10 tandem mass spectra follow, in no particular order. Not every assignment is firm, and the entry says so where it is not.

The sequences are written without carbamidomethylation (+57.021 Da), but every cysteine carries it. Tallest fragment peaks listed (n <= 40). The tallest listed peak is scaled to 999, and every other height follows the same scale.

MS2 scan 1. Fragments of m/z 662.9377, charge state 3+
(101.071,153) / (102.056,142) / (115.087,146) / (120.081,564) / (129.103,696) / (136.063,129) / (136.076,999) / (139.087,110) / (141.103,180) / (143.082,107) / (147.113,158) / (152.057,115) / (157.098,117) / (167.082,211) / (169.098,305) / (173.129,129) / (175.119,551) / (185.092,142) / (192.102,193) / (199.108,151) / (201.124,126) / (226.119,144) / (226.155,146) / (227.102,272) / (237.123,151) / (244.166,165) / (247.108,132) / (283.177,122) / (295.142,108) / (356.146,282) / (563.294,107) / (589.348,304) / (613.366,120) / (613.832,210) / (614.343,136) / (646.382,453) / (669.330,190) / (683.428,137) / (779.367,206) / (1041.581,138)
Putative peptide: M(+15.99)TM(+15.99)SS(+79.97)PEGFKDENVFR
Estimated confidence: less likely, 35%
Other possibilities: M(+15.99)TM(+15.99)S(+79.97)SPEGFKDENVFR (less likely, 15%); M(+15.99)T(+79.97)M(+15.99)SSPEGFKDENVFR (less likely, 10%); another sequence or form (about even, 40%)
Marked peaks under the best match: 175.119 is y1, 779.367 is y6, 669.330 is y11^2, 185.092 is b2-CH4SO, 102.056 is imm(E), 120.081 is imm(F)

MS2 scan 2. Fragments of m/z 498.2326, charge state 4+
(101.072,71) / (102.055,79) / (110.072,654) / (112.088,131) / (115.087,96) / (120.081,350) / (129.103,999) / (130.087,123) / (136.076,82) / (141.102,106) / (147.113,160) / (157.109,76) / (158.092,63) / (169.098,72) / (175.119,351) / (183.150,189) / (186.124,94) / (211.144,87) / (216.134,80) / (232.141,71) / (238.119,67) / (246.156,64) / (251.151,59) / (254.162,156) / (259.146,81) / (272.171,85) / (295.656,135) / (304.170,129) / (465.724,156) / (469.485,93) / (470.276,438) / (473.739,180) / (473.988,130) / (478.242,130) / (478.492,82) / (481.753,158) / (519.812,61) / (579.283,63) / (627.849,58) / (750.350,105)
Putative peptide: RPSGPRPMT(+79.97)PSNDREGR
Estimated confidence: about even, 50%
Other possibilities: RPS(+79.97)GPRPMTPSNDREGR (less likely, 35%)
Marked peaks under the best match: 175.119 is y1, 232.141 is y2, 259.146 is y4^2, 465.724 is y8^2, 254.162 is b2, 157.109 is y1-H2O, 158.092 is y1-NH3, 478.242 is b5-NH3, 481.753 is b9-H3PO4^2, 473.739 is parent-H3PO4^4, 102.055 is imm(E), 112.088 is imm(R-NH3), 473.988 is parent-H3PO4^4 13C

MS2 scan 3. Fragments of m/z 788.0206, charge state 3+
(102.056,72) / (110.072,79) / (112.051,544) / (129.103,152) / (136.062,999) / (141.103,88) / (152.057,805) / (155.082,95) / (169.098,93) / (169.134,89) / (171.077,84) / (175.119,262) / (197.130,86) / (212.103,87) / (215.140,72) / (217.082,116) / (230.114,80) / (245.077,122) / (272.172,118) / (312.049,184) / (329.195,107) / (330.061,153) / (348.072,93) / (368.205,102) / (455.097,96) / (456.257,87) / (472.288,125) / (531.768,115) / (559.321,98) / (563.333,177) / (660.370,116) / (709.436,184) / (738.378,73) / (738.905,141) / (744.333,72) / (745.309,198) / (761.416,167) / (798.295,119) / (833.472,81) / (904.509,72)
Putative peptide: RQT(+79.97)GM(+15.99)GALGSTSGPGM(+15.99)TTSPVTR
Estimated confidence: more likely than not, 70%
Other possibilities: RQTGM(+15.99)GALGS(+79.97)TSGPGM(+15.99)TTSPVTR (less likely, 10%); RQTGM(+15.99)GALGSTS(+79.97)GPGM(+15.99)TTSPVTR (less likely, 5%); another sequence or form (less likely, 15%)
Marked peaks under the best match: 175.119 is y1, 472.288 is y4, 559.321 is y5, 660.370 is y6, 761.416 is y7, 531.768 is y10^2, 798.295 is b7, 368.205 is b3-H3PO4

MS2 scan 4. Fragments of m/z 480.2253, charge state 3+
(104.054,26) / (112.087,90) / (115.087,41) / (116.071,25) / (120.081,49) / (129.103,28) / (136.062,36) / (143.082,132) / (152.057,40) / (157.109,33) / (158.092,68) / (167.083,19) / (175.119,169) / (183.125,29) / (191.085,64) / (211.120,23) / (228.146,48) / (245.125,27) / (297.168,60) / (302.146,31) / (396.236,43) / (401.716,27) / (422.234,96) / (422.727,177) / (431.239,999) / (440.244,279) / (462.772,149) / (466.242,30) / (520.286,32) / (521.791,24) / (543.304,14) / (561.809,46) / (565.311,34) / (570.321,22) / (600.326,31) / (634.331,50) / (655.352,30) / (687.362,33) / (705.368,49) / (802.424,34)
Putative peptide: SMT(+79.97)DLRPNTPAR
Estimated confidence: more likely than not, 80%
Other possibilities: S(+79.97)MTDLRPNTPAR (less likely, 10%)
Marked peaks under the best match: 175.119 is y1, 655.352 is y6, 462.772 is y8^2, 520.286 is y9^2, 157.109 is y1-H2O, 158.092 is y1-NH3, 228.146 is y2-H2O, 561.809 is y10-H3PO4^2, 191.085 is a2, 104.054 is imm(M), 112.087 is imm(R-NH3)

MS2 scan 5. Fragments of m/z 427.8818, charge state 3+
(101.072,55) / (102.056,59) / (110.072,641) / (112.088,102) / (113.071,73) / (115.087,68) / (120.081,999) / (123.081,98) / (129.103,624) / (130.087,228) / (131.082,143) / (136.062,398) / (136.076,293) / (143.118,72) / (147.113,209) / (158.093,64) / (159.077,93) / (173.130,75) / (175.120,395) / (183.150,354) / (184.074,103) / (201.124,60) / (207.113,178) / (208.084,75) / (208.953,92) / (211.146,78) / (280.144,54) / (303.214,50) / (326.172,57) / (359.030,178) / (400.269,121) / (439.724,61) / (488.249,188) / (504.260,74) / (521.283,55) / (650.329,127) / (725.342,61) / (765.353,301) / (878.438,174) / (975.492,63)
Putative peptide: KGMSLIM(+15.99)M(+15.99)PNK
Estimated confidence: highly likely, 90%
Marked peaks: 147.113 is y1, 131.082 is y2^2, 765.353 is y6, 878.438 is y7, 439.724 is y7^2, 129.103 is y1-H2O, 130.087 is y1-NH3

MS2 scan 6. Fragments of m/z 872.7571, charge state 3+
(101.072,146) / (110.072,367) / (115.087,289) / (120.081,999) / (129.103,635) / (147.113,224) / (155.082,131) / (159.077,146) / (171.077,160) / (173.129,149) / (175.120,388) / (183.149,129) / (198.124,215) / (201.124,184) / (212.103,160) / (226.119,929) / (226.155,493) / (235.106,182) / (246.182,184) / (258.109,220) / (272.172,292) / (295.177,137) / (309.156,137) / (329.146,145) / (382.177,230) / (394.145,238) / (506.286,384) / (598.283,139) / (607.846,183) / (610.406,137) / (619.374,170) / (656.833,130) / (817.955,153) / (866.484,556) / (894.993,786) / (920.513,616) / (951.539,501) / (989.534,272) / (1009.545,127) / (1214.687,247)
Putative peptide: SSTPQMGGISGTSIPKS(+79.97)PGFLPHPR
Estimated confidence: highly likely, 90%
Marked peaks: 175.120 is y1, 272.172 is y2, 506.286 is y4, 619.374 is y5, 920.513 is y8, 656.833 is y11^2, 989.534 is y9-H3PO4, 1214.687 is y11-H3PO4, 607.846 is y11-H3PO4^2, 1009.545 is y20-H3PO4^2, 258.109 is b3-H2O, 101.072 is imm(Q), 110.072 is imm(H), 120.081 is imm(F)

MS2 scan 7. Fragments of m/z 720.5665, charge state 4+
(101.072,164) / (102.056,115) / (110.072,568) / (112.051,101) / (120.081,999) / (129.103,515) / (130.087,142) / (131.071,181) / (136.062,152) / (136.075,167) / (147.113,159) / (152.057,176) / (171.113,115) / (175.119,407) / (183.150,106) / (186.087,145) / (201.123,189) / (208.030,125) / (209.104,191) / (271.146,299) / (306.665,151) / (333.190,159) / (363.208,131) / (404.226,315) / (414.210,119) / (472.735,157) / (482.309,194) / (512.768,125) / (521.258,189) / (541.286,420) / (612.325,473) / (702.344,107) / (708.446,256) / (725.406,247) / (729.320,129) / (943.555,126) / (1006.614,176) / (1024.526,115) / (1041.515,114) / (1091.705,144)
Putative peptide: S(+79.97)RTSTDAADRDGAGGGGQDGGGGALAHAASR
Estimated confidence: about even, 40%
Other possibilities: SRTS(+79.97)TDAADRDGAGGGGQDGGGGALAHAASR (less likely, 25%); SRT(+79.97)STDAADRDGAGGGGQDGGGGALAHAASR (less likely, 10%); SRTST(+79.97)DAADRDGAGGGGQDGGGGALAHAASR (less likely, 10%)
Marked peaks under the best match: 175.119 is y1, 333.190 is y3, 404.226 is y4, 541.286 is y5, 271.146 is y5^2, 612.325 is y6, 306.665 is y6^2, 725.406 is y7, 363.208 is y7^2, 1024.526 is y12, 512.768 is y12^2, 414.210 is b4-H3PO4, 729.320 is b16-H3PO4^2, 186.087 is internal GQ, 209.104 is internal AH, 101.072 is imm(Q), 110.072 is imm(H)

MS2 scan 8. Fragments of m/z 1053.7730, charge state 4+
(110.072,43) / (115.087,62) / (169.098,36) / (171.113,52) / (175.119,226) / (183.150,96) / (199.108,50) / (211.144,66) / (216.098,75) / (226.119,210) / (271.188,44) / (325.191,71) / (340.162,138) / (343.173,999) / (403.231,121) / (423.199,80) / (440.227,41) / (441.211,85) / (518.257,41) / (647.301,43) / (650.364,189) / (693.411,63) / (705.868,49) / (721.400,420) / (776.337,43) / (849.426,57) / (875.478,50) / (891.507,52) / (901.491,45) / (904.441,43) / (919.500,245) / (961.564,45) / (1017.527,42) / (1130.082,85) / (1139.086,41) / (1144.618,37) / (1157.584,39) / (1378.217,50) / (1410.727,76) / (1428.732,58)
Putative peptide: RADPPIAPTPQNTPLNTAPISSHAQQPGVAS(+79.97)IKEEDLDR
Estimated confidence: more likely than not, 75%
Other possibilities: RADPPIAPTPQNT(+79.97)PLNTAPISSHAQQPGVASIKEEDLDR (less likely, 10%); another sequence or form (less likely, 15%)
Marked peaks under the best match: 175.119 is y1, 403.231 is y3, 518.257 is y4, 647.301 is y5, 776.337 is y6, 904.441 is y7, 1017.527 is y8, 343.173 is b3, 440.227 is b4, 650.364 is b6, 721.400 is b7, 919.500 is b9, 1144.618 is b11, 1157.584 is y10-H3PO4, 1410.727 is y13-H3PO4, 705.868 is y13-H3PO4^2, 1130.082 is y21-H3PO4^2, 1378.217 is y26-H3PO4^2, 1428.732 is y27-H3PO4^2, 423.199 is b4-NH3, 901.491 is b9-H2O, 693.411 is a7, 891.507 is a9, 169.098 is internal AP, 171.113 is internal VA, 183.150 is internal PI-CO, 199.108 is internal PT, 211.144 is internal PI, 216.098 is internal NT, 226.119 is internal PQ, 340.162 is internal PQN, 441.211 is internal TPQN, 110.072 is imm(H)

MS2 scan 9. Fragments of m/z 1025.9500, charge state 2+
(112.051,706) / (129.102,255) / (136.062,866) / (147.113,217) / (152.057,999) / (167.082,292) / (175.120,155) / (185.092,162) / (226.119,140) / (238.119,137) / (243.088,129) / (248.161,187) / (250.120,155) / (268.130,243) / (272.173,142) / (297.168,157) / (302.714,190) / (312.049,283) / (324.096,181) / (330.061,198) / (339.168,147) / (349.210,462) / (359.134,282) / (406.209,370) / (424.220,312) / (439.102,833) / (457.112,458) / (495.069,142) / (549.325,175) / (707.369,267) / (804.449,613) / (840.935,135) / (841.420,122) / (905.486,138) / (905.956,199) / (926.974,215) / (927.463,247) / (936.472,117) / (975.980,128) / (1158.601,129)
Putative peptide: GVS(+79.97)PTPSATS(+79.97)TTPSATVTTK
Estimated confidence: less likely, 30%
Other possibilities: GVS(+79.97)PTPSAT(+79.97)STTPSATVTTK (less likely, 20%); GVS(+79.97)PTPS(+79.97)ATSTTPSATVTTK (less likely, 10%); GVS(+79.97)PTPSATST(+79.97)TPSATVTTK (less likely, 5%); another sequence or form (less likely, 35%)
Marked peaks under the best match: 147.113 is y1, 248.161 is y2, 349.210 is y3, 549.325 is y5, 804.449 is y8, 324.096 is b3, 226.119 is b3-H3PO4, 424.220 is b5-H3PO4, 129.102 is a2

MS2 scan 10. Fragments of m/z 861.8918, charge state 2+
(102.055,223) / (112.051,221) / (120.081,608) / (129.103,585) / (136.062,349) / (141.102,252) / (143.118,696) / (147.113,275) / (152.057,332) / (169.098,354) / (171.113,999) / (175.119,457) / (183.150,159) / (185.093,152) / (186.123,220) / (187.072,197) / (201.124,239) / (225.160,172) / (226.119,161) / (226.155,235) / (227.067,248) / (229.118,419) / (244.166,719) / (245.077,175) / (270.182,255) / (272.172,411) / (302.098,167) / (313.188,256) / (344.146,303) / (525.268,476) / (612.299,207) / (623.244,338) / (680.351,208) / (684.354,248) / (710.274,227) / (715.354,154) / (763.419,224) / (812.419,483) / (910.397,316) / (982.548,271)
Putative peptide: AVVEDEGISLSPDS(+79.97)PK
Estimated confidence: almost certain, 99%
Marked peaks: 147.113 is y1, 244.166 is y2, 623.244 is y5, 710.274 is y6, 910.397 is y8, 171.113 is b2, 270.182 is b3, 129.103 is y1-H2O, 226.155 is y2-H2O, 313.188 is y3-H3PO4, 525.268 is y5-H3PO4, 612.299 is y6-H3PO4, 812.419 is y8-H3PO4, 143.118 is a2, 185.093 is internal SP, 187.072 is internal EG, 201.124 is internal IS, 227.067 is internal ED-H2O, 229.118 is internal VE, 245.077 is internal ED, 302.098 is internal DEG, 344.146 is internal VED, 102.055 is imm(E)

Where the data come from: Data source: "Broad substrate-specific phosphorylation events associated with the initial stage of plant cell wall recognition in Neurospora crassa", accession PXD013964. The biological source of the sample is Neurospora crassa. Digestion: trypsin. The spectra were recorded on Q Exactive.